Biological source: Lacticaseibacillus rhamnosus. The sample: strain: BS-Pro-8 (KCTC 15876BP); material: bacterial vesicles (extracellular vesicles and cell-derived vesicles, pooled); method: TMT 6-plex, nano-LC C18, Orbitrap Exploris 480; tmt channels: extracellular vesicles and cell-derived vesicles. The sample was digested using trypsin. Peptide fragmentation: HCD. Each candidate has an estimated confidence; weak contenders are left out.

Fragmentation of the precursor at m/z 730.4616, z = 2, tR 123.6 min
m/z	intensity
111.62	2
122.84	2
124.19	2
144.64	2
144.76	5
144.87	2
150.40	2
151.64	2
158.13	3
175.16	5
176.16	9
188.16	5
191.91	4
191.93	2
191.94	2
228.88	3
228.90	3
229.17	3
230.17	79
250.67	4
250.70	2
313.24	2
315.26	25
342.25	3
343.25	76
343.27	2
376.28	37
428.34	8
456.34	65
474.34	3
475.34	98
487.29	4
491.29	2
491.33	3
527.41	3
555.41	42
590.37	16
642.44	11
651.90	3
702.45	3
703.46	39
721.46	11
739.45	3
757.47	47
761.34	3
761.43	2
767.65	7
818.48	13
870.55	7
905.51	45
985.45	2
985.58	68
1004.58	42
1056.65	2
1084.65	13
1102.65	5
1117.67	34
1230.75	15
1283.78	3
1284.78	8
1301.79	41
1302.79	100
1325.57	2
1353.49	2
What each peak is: 376.28 (y1), 475.34 (y2), 590.37 (y3), 703.46 (y4), 818.48 (y5), 905.51 (y6), 1004.58 (y7), 1117.67 (y8), 343.25 (b1), 456.34 (b2), 555.41 (b3), 642.44 (b4), 757.47 (b5), 870.55 (b6), 985.58 (b7), 1084.65 (b8), 739.45 (b5-H2O), 315.26 (a1), 428.34 (a2), 527.41 (a3), 1056.65 (a8), 721.46 (parent-H2O²⁺), 230.17 (intact tag)
First choice: [TMT6plex]-LIVSDLDVK[TMT6plex] (prob. 99%)
PTMs: a TMT 6/10/11-plex tag on the N-terminus and a TMT 6/10/11-plex tag on K9; Molecular formula: C61[13C]8H120N12[15N]2O19; Calculated mass: 1458.9063 Da; Intensity explained: 74%; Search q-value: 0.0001; Protein match: Phosphoglycerate kinase (pgk, A0A0E3D3P6); Residues: 4-12; Measured neutral mass: 1458.909 Da; Order not fixed by the main ion series: none